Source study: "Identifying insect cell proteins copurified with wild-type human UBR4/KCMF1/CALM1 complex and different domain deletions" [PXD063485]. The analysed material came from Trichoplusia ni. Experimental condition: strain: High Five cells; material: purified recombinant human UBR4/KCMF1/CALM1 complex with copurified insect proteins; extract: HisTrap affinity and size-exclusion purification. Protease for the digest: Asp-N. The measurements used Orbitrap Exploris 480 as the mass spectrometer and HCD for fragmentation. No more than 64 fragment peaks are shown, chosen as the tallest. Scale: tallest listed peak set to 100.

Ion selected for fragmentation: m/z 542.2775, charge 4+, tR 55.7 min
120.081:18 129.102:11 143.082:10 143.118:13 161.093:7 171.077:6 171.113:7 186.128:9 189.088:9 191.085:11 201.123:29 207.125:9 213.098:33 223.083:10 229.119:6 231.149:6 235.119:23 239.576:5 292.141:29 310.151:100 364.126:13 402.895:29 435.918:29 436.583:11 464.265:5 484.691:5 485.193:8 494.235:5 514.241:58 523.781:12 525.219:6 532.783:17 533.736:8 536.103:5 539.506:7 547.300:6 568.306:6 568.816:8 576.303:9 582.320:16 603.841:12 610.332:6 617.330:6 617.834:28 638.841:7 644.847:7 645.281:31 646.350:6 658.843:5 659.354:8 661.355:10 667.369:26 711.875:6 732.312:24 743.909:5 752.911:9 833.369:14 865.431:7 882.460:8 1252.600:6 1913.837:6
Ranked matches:
1) DLQHRQSKAVAVTSMGFPHG (prob. 99%)
Modified residues: none; Chemical formula: C93H148N30O28S; Explained intensity: 62%; Backbone bonds with an ion: 12 of 19; Protein: Cytoplasmic dynein 1 intermediate chain isoform X1 (LOC113501446, A0A7E5WDY2); Taxon: Trichoplusia ni
Ions assigned:
120.081 18 immonium F
129.102 11 unassigned
143.082 10 unassigned
143.118 13 internal AV-CO
161.093 7 internal TS-CO
171.077 6 internal TS-H2O
171.113 7 internal AV
186.128 9 unassigned
189.088 9 internal TS
191.085 11 unassigned
201.123 29 a2+
207.125 9 internal PH-CO
213.098 33 y2+
223.083 10 unassigned
229.119 6 b2+
231.149 6 unassigned
235.119 23 internal PH
239.576 5 unassigned
292.141 29 y3-H2O+
310.151 100 y3+
364.126 13 unassigned
402.895 29 unassigned
435.918 29 unassigned
436.583 11 unassigned
464.265 5 unassigned
484.691 5 unassigned
485.193 8 unassigned
494.235 5 b4+
514.241 58 y5+
523.781 12 b9-H2O++
525.219 6 unassigned
532.783 17 b9++
533.736 8 unassigned
536.103 5 unassigned
539.506 7 unassigned
547.300 6 unassigned
568.306 6 unassigned
568.816 8 unassigned
576.303 9 unassigned
582.320 16 b10++
603.841 12 unassigned
610.332 6 unassigned
617.330 6 unassigned
617.834 28 b11++
638.841 7 unassigned
644.847 7 unassigned
645.281 31 y6+
646.350 6 unassigned
658.843 5 unassigned
659.354 8 unassigned
661.355 10 unassigned
667.369 26 b12++
711.875 6 unassigned
732.312 24 y7+
743.909 5 unassigned
752.911 9 unassigned
833.369 14 y8+
865.431 7 b7+
882.460 8 unassigned
1252.600 6 unassigned
1913.837 6 unassigned